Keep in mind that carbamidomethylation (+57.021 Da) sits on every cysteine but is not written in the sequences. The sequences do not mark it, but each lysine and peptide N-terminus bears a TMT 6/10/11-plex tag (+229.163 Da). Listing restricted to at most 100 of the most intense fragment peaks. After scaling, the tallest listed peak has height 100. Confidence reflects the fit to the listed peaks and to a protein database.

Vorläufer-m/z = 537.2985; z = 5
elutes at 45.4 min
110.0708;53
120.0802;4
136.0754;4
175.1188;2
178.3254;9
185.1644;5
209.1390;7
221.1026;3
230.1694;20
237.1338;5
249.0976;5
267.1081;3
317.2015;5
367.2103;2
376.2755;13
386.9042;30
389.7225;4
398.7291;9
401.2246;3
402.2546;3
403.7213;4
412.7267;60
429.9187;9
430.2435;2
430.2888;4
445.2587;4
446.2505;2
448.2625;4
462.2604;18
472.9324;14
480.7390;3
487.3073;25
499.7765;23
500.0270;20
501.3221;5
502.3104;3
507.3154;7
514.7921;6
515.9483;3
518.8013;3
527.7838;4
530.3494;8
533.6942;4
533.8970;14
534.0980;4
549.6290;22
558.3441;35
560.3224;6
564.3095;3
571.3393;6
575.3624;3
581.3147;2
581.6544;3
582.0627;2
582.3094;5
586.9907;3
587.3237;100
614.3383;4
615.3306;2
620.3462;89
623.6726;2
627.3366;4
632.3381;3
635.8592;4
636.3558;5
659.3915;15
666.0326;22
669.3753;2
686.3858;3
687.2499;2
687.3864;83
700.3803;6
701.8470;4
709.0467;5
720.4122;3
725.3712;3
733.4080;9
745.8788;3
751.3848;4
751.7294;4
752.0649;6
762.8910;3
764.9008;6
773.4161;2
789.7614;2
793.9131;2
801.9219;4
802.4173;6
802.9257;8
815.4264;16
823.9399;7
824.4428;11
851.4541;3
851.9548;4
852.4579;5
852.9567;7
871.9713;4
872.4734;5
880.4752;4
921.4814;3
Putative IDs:
  SLGAEHVITEEELRRPEMK, probability 0.99
PTMs: only the fixed ones | Molecular formula: C110[13C]8H198N30[15N]2O36S | Precursor error: -0.6 ppm | Matched intensity: 79% | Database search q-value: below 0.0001 | Protein match: Enoyl-[acyl-carrier-protein] reductase, mitochondrial (MECR, Q9BV79) | Order taken from the database: L13-R14
Annotated peaks:
110.0708	imm. H
209.1390	int HV-CO
230.1694	cleaved tag
237.1338	int HV
249.0976	int EH-H2O
267.1081	int EH
317.2015	b1
367.2103	y4^2+
376.2755	y1
386.9042	y7^3+
403.7213	b6-H2O^2+
412.7267	b6^2+
429.9187	y8^3+
430.2888	b2
445.2587	y5^2+
462.2604	b7^2+
472.9324	y9^3+
487.3073	b3
507.3154	y2
514.7921	y6-NH3^2+
515.9483	y10^3+
518.8013	b8^2+
530.3494	a4
533.6942	prec-H2O^5+
533.8970	prec-NH3^5+
534.0980	prec-NH3^5+ M+1
549.6290	y11^3+
558.3441	b4
560.3224	b9-H2O^2+
571.3393	y7-NH3^2+
587.3237	y12^3+
620.3462	y13^3+
635.8592	y8-NH3^2+
636.3558	y3
659.3915	a5
666.0326	y14^3+
669.3753	b5-H2O
687.3864	b5
700.3803	y9-NH3^2+
709.0467	y15^3+
733.4080	y4
751.7294	y17^3+
752.0649	y17^3+ M+1
762.8910	b12^2+
764.9008	y10-NH3^2+
773.4161	y10^2+
815.4264	y11-NH3^2+
823.9399	y11^2+
824.4428	b6
871.9713	y12-NH3^2+
872.4734	y12-NH3^2+ M+1
880.4752	y12^2+

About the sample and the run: The sample is from Homo sapiens. Experimental condition: material: cultured cells. Proteins were subjected to digestion with trypsin. Instrument: Orbitrap Fusion Lumos, HCD.